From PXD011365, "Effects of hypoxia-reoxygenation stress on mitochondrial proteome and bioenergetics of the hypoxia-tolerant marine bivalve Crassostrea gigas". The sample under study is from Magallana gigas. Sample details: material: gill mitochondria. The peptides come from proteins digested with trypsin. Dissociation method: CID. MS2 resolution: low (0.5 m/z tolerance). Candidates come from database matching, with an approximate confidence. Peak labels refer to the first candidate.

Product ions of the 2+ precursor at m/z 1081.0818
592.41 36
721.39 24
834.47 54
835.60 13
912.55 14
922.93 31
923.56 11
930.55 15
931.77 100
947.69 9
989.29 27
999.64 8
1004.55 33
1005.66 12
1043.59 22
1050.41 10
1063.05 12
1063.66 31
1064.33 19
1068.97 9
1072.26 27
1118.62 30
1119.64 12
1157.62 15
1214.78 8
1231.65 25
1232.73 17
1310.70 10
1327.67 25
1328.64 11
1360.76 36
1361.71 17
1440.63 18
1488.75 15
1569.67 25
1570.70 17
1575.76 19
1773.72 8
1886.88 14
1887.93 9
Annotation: 592.41 [y5] | 721.39 [y6 +E] | 834.47 [y7 +L] | 947.69 [y8 +I] | 1004.55 [y9 +G] | 1118.62 [y10 +N] | 1231.65 [y11 +L] | 1360.76 [y12 +E] | 1488.75 [y13 +K] | 1575.76 [y14 +S] | 931.77 [y17++ +ANT] | 989.29 [y18++ +D] | 1043.59 [b10] | 1157.62 [b11 +N] | 1327.67 [b13 +GI] | 1440.63 [b14 +L] | 1569.67 [b15 +E] | 1773.72 [b17 +GF] | 1886.88 [b18 +L] | 912.55 [b9-H2O] | 1310.70 [b13-NH3] | 930.55 [b9 or y8-NH3] | 1214.78 [b12 or y11-NH3] | 1072.26 [parent-H2O++] | 835.60 [y7 M+1] | 1005.66 [y9 M+1] | 1119.64 [y10 M+1] | 1232.73 [y11 M+1] | 1328.64 [b13 M+1] | 1361.71 [y12 M+1] | 1570.70 [b15 M+1] | 1887.93 [b18 M+1]
Match: ALDANTSKELNGILEGFLQK
Confidence: 99%
Modified residues: none | Elemental formula: C95H157N25O32 | Calculated mass: 2160.1426 Da | Precursor mass error: +3.0 ppm | Intensity explained: 85% | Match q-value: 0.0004 | Measured neutral mass: 2160.149 Da | Order not shown by the fragments: A1-L2, A4-T6, G16-F17, Q19-K20